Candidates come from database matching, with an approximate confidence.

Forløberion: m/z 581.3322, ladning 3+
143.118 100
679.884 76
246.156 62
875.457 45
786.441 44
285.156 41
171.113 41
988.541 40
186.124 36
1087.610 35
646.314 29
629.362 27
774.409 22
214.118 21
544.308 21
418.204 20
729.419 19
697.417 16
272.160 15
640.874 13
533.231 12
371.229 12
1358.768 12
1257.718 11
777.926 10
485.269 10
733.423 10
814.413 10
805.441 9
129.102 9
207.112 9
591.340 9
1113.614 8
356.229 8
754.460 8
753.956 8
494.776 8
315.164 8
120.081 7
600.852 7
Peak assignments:
mz,ion
143.118,a(2)
171.113,b(2)
186.124,int(VN-CO)
214.118,int(VN)
246.156,y(2)
272.160,int(TGI)
285.156,b(3)
315.164,int(NVT)
371.229,int(VTGI)
418.204,y(4)
485.269,b(5)
494.776,y(9) 2+
533.231,y(5)
544.308,y(10) 2+
600.852,y(11) 2+
629.362,y(12) 2+
646.314,y(6)
679.884,y(13) 2+
729.419,y(14) 2+
774.409,y(7)
777.926,y(15)-NH3 2+
786.441,y(15) 2+
875.457,y(8)
988.541,y(9)
1087.610,y(10)
1257.718,y(12)
1358.768,y(13)
Rank 1: AVNVTGIVLTKLDGDAR, probability 99%
Modifications: none | Elemental formula: C75H132N22O25 | Theoretical neutral mass: 1740.9734 Da | Share of listed intensity explained: 86% | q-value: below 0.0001 | Organism: Akkermansia muciniphila | Measured neutral mass: 1740.975 Da

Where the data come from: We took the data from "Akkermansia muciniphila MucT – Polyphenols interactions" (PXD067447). The sample is from Akkermansia muciniphila ATCC BAA-835. Sample details: strain: MucT (ATCC BAA-835); material: cells; medium: basal medium; treatment: vehicle control; time: 21 h. The protease used was trypsin. Spectra were recorded on Orbitrap Exploris 480 using HCD fragmentation.